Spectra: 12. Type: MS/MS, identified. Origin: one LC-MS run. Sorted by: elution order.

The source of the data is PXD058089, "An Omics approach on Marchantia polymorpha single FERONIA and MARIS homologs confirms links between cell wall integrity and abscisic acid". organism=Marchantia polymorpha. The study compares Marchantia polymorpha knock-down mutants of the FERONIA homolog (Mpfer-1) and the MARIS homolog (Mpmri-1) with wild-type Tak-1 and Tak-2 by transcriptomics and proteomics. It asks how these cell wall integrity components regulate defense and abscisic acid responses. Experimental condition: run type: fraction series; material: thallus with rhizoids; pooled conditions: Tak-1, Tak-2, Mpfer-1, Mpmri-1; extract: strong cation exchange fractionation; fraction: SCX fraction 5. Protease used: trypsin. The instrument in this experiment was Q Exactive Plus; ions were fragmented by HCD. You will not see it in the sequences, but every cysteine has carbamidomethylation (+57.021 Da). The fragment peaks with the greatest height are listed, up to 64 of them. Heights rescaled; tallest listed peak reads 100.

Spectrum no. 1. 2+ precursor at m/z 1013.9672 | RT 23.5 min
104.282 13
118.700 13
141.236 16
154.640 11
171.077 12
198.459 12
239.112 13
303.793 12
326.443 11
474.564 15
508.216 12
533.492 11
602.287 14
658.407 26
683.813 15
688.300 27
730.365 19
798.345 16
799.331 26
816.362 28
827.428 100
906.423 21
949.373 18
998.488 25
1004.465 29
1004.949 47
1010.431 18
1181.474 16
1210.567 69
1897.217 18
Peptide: QSHTAYQPN[+0.9840]GNPPPSSTNK as its M+1 isotope
Estimated probability: 90%
Assigned peaks: int. HT = 239.112 | b5-NH3 = 508.216 | b6 = 688.300 | y7 = 730.365 | b7-H2O = 798.345 | b7-NH3 = 799.331 | b7 = 816.362 | y8 = 827.428 | y10 = 998.488 | prec-H2O²⁺ = 1004.465 | prec-NH3²⁺ = 1004.949 | b9-H2O = 1010.431 | b11-H2O = 1181.474 | y12 = 1210.567

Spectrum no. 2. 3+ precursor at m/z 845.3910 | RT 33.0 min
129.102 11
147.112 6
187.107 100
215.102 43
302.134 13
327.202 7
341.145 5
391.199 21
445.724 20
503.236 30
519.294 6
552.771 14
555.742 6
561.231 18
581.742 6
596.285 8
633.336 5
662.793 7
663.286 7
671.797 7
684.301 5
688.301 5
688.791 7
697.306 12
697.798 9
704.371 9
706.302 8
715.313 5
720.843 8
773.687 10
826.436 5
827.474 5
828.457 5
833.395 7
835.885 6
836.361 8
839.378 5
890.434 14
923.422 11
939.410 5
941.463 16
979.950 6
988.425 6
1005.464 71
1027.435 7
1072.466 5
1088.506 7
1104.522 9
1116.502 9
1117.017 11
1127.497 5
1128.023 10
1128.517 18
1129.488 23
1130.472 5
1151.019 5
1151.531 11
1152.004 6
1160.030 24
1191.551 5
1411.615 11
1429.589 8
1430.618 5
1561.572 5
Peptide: DVSGSELNHSTNTSVN[+0.9840]GEANKPM[+15.9949]K as its M+1 isotope
Estimated probability: 90%
Assigned peaks: y1-H2O = 129.102 | y1 = 147.112 | a2 = 187.107 | b2 = 215.102 | b3 = 302.134 | y3-CH4SO = 327.202 | b4-H2O = 341.145 | y3 = 391.199 | y8²⁺ = 445.724 | y9²⁺ = 503.236 | y4 = 519.294 | y10²⁺ = 552.771 | b11-NH3²⁺ = 555.742 | y11²⁺ = 596.285 | y5 = 633.336 | b13-H2O²⁺ = 662.793 | b13-NH3²⁺ = 663.286 | b13²⁺ = 671.797 | y6 = 704.371 | b14-H2O²⁺ = 706.302 | b14²⁺ = 715.313 | y22³⁺ = 773.687 | y8-CH4SO = 826.436 | prec-NH3³⁺ = 839.378 | y8 = 890.434 | y17²⁺ = 923.422 | b9 = 939.410 | y9-CH4SO = 941.463 | y18²⁺ = 979.950 | y9-NH3 = 988.425 | y9 = 1005.464 | y10 = 1104.522 | y21²⁺ = 1116.502 | b11 = 1127.497 | y22-CH4SO²⁺ = 1128.023 | y22-CH4SO²⁺ isotope = 1128.517 | y22-H2O²⁺ = 1151.019 | y22-NH3²⁺ = 1151.531 | y22²⁺ = 1160.030 | y11 = 1191.551 | b14-H2O = 1411.615

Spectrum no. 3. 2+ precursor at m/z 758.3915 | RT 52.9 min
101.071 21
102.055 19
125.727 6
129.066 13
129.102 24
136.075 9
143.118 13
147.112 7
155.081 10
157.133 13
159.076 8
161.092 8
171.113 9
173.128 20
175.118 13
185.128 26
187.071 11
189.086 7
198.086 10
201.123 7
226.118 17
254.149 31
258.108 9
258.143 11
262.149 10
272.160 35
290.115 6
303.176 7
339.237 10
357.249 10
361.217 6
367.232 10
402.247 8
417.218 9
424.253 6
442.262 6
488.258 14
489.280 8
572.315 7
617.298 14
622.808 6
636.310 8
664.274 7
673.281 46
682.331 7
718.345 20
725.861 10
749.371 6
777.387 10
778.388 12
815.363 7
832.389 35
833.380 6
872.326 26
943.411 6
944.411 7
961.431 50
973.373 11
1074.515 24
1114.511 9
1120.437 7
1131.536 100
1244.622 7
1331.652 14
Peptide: LASIGLENTEANRQ
Estimated probability: 99%
Assigned peaks: immonium Q = 101.071 | immonium E = 102.055 | y1-H2O = 129.066 | int. IG-CO = 143.118 | a2 = 157.133 | int. AS = 159.076 | int. IG = 171.113 | int. SI-CO = 173.128 | b2 = 185.128 | int. SI = 201.123 | b3-H2O = 254.149 | int. SIG = 258.143 | b3 = 272.160 | y2 = 303.176 | b4-H2O = 367.232 | y3 = 417.218 | b5-H2O = 424.253 | b5 = 442.262 | y4 = 488.258 | y5 = 617.298 | y11²⁺ = 622.808 | y6 = 718.345 | y7-NH3 = 815.363 | y7 = 832.389 | y8-NH3 = 944.411 | y8 = 961.431 | y9 = 1074.515 | y10-NH3 = 1114.511 | y10 = 1131.536 | y11 = 1244.622 | y12 = 1331.652

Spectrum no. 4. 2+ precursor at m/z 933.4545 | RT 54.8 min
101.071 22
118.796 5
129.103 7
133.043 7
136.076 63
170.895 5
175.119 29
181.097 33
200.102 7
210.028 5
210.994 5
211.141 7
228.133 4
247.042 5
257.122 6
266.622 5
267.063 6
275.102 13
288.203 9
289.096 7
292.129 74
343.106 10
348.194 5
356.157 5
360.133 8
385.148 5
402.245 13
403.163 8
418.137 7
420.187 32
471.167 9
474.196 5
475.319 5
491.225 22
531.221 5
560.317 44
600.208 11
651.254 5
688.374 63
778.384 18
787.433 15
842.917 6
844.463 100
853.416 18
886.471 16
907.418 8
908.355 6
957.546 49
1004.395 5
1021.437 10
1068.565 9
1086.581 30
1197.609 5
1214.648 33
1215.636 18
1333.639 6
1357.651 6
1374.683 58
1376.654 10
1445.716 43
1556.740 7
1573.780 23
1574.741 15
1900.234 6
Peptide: YQQACQELGVQGTNIR as its M+1 isotope
Estimated probability: 99%
Assigned peaks: immonium Q = 101.071 | immonium C(cam) = 133.043 | immonium Y = 136.076 | y1 = 175.119 | int. QA = 200.102 | int. VQ = 228.133 | int. QQ = 257.122 | b2-NH3 = 275.102 | y2 = 288.203 | int. CQ = 289.096 | b2 = 292.129 | int. QAC = 360.133 | y3 = 402.245 | b3-NH3 = 403.163 | int. CQE = 418.137 | b3 = 420.187 | b4-NH3 = 474.196 | b4 = 491.225 | int. CQEL = 531.221 | y5 = 560.317 | b5 = 651.254 | y6 = 688.374 | y14-H2O²⁺ = 778.384 | y8 = 844.463 | b7 = 908.355 | y9 = 957.546 | b8 = 1021.437 | y10 = 1086.581 | y11 = 1214.648 | y12-NH3 = 1357.651 | y12 = 1374.683 | y13 = 1445.716 | y14-NH3 = 1556.740 | y14 = 1573.780

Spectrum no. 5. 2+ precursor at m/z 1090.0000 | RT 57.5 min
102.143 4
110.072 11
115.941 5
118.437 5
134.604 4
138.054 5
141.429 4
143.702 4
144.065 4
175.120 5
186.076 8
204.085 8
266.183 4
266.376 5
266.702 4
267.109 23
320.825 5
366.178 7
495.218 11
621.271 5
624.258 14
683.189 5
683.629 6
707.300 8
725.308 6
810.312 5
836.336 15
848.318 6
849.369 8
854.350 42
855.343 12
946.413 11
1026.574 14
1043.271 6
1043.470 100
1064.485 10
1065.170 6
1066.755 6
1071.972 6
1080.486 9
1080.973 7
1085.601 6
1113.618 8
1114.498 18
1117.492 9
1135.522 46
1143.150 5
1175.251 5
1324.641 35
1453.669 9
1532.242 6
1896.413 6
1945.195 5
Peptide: HEVEETEPIAPPPMSEEEK as its M+1 isotope
Estimated probability: 99%
Assigned peaks: immonium H = 110.072 | b2 = 267.109 | b3 = 366.178 | b4 = 495.218 | y5 = 621.271 | b5 = 624.258 | b6-H2O = 707.300 | b6 = 725.308 | b7-H2O = 836.336 | y7 = 849.369 | b7 = 854.350 | y8 = 946.413 | y9 = 1043.470 | b9 = 1064.485 | prec-H2O²⁺ = 1080.486 | prec-NH3²⁺ = 1080.973 | y10 = 1114.498 | b10 = 1135.522 | y12 = 1324.641 | y13 = 1453.669

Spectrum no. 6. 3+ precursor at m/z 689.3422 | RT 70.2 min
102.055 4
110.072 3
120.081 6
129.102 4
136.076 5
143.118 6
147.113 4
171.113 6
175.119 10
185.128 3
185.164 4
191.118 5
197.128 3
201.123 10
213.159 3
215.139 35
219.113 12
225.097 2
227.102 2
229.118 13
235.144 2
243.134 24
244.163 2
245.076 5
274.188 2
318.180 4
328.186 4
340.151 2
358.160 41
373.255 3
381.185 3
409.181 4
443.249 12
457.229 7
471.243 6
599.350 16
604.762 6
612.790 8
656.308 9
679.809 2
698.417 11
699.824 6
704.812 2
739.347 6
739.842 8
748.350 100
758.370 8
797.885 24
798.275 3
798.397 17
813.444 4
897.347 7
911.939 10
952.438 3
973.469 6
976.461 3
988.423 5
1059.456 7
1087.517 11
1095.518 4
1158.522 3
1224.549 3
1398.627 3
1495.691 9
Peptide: LEDIVPSSHNCDVPEVVR as its M+1 isotope
Estimated probability: 99%
Assigned peaks: immonium E = 102.055 | immonium H = 110.072 | y1 = 175.119 | int. IV-CO = 185.164 | int. VP = 197.128 | int. DI-CO = 201.123 | int. IV = 213.159 | a2 = 215.139 | int. SH = 225.097 | int. PE = 227.102 | int. DI = 229.118 | b2 = 243.134 | int. ED = 245.076 | y2 = 274.188 | int. DIV = 328.186 | b3-H2O = 340.151 | b3 = 358.160 | y3 = 373.255 | int. PSSH = 409.181 | a4 = 443.249 | int. EDIV = 457.229 | b4 = 471.243 | y5 = 599.350 | y10²⁺ = 612.790 | y11²⁺ = 656.308 | y6 = 698.417 | y12²⁺ = 699.824 | y13-H2O²⁺ = 739.347 | y13-NH3²⁺ = 739.842 | y13²⁺ = 748.350 | y14²⁺ = 797.885 | y7 = 813.444 | y16²⁺ = 911.939 | y8 = 973.469 | y17²⁺ = 976.461 | y9 = 1087.517 | y13 = 1495.691

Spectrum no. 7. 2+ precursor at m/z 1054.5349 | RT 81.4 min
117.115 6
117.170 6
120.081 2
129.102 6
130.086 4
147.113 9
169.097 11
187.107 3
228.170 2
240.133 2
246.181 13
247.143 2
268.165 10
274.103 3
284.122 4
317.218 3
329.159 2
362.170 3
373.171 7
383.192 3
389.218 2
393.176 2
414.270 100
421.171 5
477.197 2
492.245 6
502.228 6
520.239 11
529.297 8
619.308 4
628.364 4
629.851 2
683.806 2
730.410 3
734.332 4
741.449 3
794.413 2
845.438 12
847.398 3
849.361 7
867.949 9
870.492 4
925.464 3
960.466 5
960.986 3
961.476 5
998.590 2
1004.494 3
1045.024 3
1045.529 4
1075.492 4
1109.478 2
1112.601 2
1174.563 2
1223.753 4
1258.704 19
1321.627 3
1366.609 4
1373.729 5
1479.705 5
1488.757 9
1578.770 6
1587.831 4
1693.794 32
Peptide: VSADFVDDPYKEIVDPAVK as its M+1 isotope
Estimated probability: 99%
Assigned peaks: immonium F = 120.081 | y1-H2O = 129.102 | y1-NH3 = 130.086 | y1 = 147.113 | b2-H2O = 169.097 | b2 = 187.107 | y2-H2O = 228.170 | b3-H2O = 240.133 | y2 = 246.181 | int. FV = 247.143 | int. PAV = 268.165 | int. SAD = 274.103 | int. DPA = 284.122 | y3 = 317.218 | int. DFV = 362.170 | b4 = 373.171 | int. VDPA = 383.192 | int. PYK = 389.218 | y4 = 414.270 | int. SADF = 421.171 | int. DFVD = 477.197 | a5 = 492.245 | b5-H2O = 502.228 | b5 = 520.239 | y5 = 529.297 | b6 = 619.308 | y6 = 628.364 | y11²⁺ = 629.851 | b12²⁺ = 683.806 | int. PYKEIV = 730.410 | b7 = 734.332 | y7 = 741.449 | y14²⁺ = 794.413 | b15²⁺ = 847.398 | b8 = 849.361 | y15²⁺ = 867.949 | y8 = 870.492 | y16²⁺ = 925.464 | y17²⁺ = 960.986 | y9 = 998.590 | y18²⁺ = 1004.494 | prec-H2O²⁺ = 1045.024 | prec-H2O²⁺ isotope = 1045.529 | b10 = 1109.478 | y11 = 1258.704 | b12 = 1366.609 | y12 = 1373.729 | b13 = 1479.705 | y13 = 1488.757 | b14 = 1578.770 | y14 = 1587.831 | b15 = 1693.794

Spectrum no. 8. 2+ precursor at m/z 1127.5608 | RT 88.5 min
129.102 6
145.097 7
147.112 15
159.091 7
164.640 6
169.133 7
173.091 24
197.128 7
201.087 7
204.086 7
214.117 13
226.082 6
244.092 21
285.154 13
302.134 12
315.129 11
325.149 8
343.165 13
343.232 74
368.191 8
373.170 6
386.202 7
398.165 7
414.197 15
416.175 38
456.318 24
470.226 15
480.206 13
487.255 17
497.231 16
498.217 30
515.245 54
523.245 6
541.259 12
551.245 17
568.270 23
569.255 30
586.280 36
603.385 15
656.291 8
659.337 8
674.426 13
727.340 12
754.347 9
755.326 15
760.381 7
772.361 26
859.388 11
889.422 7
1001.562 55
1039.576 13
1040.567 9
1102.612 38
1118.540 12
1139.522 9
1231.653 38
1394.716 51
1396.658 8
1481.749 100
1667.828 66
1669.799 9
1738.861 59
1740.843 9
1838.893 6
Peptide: TAENVAWSYETPTEAFLPVK as its M+1 isotope
Estimated probability: 99%
Assigned peaks: y1-H2O = 129.102 | a2 = 145.097 | y1 = 147.112 | immonium W = 159.091 | int. PV-CO = 169.133 | b2 = 173.091 | int. PV = 197.128 | int. AE = 201.087 | int. NV = 214.117 | int. EN-H2O = 226.082 | int. EN = 244.092 | int. NVA = 285.154 | b3 = 302.134 | int. AEN = 315.129 | y3 = 343.232 | b4-H2O = 398.165 | int. AENV = 414.197 | b4 = 416.175 | y4 = 456.318 | b5-H2O = 497.231 | b5-NH3 = 498.217 | b5 = 515.245 | b6-H2O = 568.270 | b6-NH3 = 569.255 | b6 = 586.280 | y5 = 603.385 | int. PTEAFL = 659.337 | y6 = 674.426 | b7-H2O = 754.347 | b7 = 772.361 | b8 = 859.388 | y9 = 1001.562 | y10 = 1102.612 | prec-NH3²⁺ = 1118.540 | y11 = 1231.653 | y12 = 1394.716 | y13 = 1481.749 | y14 = 1667.828 | y15 = 1738.861

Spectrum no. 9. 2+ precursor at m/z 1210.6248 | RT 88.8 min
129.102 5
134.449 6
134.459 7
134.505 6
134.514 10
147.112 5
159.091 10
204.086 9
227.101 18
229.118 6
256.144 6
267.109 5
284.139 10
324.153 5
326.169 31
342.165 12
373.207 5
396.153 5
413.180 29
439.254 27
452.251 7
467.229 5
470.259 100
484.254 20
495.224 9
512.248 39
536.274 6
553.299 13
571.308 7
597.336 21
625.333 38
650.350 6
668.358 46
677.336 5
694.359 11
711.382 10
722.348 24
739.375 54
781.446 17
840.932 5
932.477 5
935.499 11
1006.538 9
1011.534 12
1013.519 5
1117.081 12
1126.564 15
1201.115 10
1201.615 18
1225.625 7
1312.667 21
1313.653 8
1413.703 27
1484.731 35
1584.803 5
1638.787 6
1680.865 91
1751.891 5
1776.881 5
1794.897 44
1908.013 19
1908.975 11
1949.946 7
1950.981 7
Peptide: WPEVINPVATSVDTELPTPPEK as its M+1 isotope
Estimated probability: 99%
Assigned peaks: y1-H2O = 129.102 | y1 = 147.112 | immonium W = 159.091 | int. PE = 227.101 | int. EV = 229.118 | a2 = 256.144 | b2 = 284.139 | int. PPE = 324.153 | int. PEV = 326.169 | y3 = 373.207 | b3 = 413.180 | int. PEVI = 439.254 | y4-H2O = 452.251 | y4 = 470.259 | a4 = 484.254 | b4 = 512.248 | y5-H2O = 553.299 | y5 = 571.308 | a5 = 597.336 | b5 = 625.333 | y6-H2O = 650.350 | y6 = 668.358 | a6 = 711.382 | b6-NH3 = 722.348 | b6 = 739.375 | y7 = 781.446 | y16²⁺ = 840.932 | b8 = 935.499 | b9 = 1006.538 | y9 = 1011.534 | y21²⁺ = 1117.081 | y10 = 1126.564 | prec-H2O²⁺ = 1201.115 | prec-NH3²⁺ = 1201.615 | y11 = 1225.625 | y12 = 1312.667 | y13 = 1413.703 | y14 = 1484.731 | b15 = 1638.787 | y16 = 1680.865 | b16 = 1751.891 | y17-H2O = 1776.881 | y17 = 1794.897 | y18 = 1908.013

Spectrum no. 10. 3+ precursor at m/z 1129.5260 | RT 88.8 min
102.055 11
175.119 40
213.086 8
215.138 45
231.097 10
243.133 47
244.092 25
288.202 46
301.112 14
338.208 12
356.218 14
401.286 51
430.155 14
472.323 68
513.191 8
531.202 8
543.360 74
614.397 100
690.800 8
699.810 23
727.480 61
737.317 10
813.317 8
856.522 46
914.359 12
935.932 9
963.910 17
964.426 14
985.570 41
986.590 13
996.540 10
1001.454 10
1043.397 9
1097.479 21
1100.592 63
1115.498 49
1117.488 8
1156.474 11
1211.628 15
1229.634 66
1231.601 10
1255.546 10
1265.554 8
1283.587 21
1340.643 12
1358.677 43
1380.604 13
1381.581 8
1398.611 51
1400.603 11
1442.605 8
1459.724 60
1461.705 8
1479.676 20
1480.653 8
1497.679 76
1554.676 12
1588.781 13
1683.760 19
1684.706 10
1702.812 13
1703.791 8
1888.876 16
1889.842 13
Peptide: EILETYDHNPADVGENETEEDEELAAAIIR as its M+1 isotope
Estimated probability: 99%
Assigned peaks: a1 = 102.055 | y1 = 175.119 | int. ET-H2O = 213.086 | a2 = 215.138 | int. ET = 231.097 | b2 = 243.133 | int. EN = 244.092 | y2 = 288.202 | int. GEN = 301.112 | b3-H2O = 338.208 | b3 = 356.218 | y3 = 401.286 | int. GENE = 430.155 | y4 = 472.323 | y5 = 543.360 | y6 = 614.397 | b12-H2O²⁺ = 690.800 | b12²⁺ = 699.810 | y7 = 727.480 | y8 = 856.522 | y17-H2O²⁺ = 935.932 | b17²⁺ = 963.910 | y9 = 985.570 | b8 = 1001.454 | b9-H2O = 1097.479 | y10 = 1100.592 | b9 = 1115.498 | y11-H2O = 1211.628 | y11 = 1229.634 | b11 = 1283.587 | y12 = 1358.677 | b12-H2O = 1380.604 | b12-NH3 = 1381.581 | b12 = 1398.611 | y13 = 1459.724 | b13-H2O = 1479.676 | b13-NH3 = 1480.653 | b13 = 1497.679 | y15 = 1702.812 | y17 = 1888.876

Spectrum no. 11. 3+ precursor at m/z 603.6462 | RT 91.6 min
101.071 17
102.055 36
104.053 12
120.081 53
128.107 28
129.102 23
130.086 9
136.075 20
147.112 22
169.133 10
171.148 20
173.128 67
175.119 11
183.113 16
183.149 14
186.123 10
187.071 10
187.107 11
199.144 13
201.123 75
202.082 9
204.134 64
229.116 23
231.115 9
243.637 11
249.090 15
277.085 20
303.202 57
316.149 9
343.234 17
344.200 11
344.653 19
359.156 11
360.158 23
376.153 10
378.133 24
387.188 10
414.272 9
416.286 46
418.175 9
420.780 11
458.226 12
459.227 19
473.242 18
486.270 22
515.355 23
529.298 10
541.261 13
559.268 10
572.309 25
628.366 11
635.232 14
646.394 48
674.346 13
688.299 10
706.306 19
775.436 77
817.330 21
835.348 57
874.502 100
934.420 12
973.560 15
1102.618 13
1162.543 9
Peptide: VTDAATM[+15.9949]EVVEMVLVGK as its M+1 isotope
Estimated probability: 99%
Assigned peaks: immonium E = 102.055 | immonium M = 104.053 | y1-H2O = 129.102 | y1-NH3 = 130.086 | y1 = 147.112 | int. VV-CO = 171.148 | a2 = 173.128 | b2-H2O = 183.113 | y2-H2O = 186.123 | int. DA = 187.071 | y2-NH3 = 187.107 | int. VV = 199.144 | b2 = 201.123 | y2 = 204.134 | int. EV = 229.116 | int. MV = 231.115 | int. TM[+15.9949] = 249.090 | int. M[+15.9949]E = 277.085 | y3 = 303.202 | b3 = 316.149 | int. MVL = 344.200 | int. TDAA = 359.156 | int. VEM = 360.158 | int. M[+15.9949]EV = 376.153 | int. TM[+15.9949]E = 378.133 | b4 = 387.188 | y4 = 416.286 | b5 = 458.226 | int. VVEM = 459.227 | int. EMVL = 473.242 | y5 = 515.355 | b6-H2O = 541.261 | b6 = 559.268 | y6 = 646.394 | b7-H2O = 688.299 | b7 = 706.306 | y7 = 775.436 | b8-H2O = 817.330 | b8 = 835.348 | y8 = 874.502 | b9 = 934.420 | y10 = 1102.618

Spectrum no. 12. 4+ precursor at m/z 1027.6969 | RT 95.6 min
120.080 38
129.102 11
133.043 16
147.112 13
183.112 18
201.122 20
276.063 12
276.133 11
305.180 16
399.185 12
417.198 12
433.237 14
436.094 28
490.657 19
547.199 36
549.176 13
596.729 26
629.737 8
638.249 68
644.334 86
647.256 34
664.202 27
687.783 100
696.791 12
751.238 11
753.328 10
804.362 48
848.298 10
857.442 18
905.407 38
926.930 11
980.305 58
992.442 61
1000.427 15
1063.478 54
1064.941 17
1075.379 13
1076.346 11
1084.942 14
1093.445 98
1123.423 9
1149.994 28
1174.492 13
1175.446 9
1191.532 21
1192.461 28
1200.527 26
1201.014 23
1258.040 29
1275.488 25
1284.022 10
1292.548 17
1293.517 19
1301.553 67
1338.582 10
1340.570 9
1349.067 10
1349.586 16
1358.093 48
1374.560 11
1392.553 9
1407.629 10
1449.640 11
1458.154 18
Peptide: CDCLDSNDIVTVLSDTIGECEDKEFQASTCPNGASAK as its M+1 isotope
Estimated probability: 99%
Assigned peaks: immonium F = 120.080 | y1-H2O = 129.102 | a1 = 133.043 | y1 = 147.112 | y2-NH3 = 201.122 | b2 = 276.063 | int. FQ = 276.133 | y3 = 305.180 | int. LSDT = 417.198 | y5 = 433.237 | b3 = 436.094 | b4 = 549.176 | y7 = 644.334 | b5 = 664.202 | b6 = 751.238 | y8 = 804.362 | y9 = 905.407 | b8 = 980.305 | y10 = 992.442 | y18²⁺ = 1000.427 | y11 = 1063.478 | y19²⁺ = 1064.941 | b9-H2O = 1075.379 | b9-NH3 = 1076.346 | y20-NH3²⁺ = 1084.942 | y20²⁺ = 1093.445 | y21²⁺ = 1149.994 | b10-NH3 = 1175.446 | y12 = 1191.532 | b10 = 1192.461 | y22²⁺ = 1200.527 | y23²⁺ = 1258.040 | b11-H2O = 1275.488 | y24-H2O²⁺ = 1292.548 | b11 = 1293.517 | y24²⁺ = 1301.553 | y25-H2O²⁺ = 1349.067 | y25-NH3²⁺ = 1349.586 | y25²⁺ = 1358.093 | b12-H2O = 1374.560 | b12 = 1392.553 | y26²⁺ = 1407.629 | y14-H2O = 1449.640 | y27²⁺ = 1458.154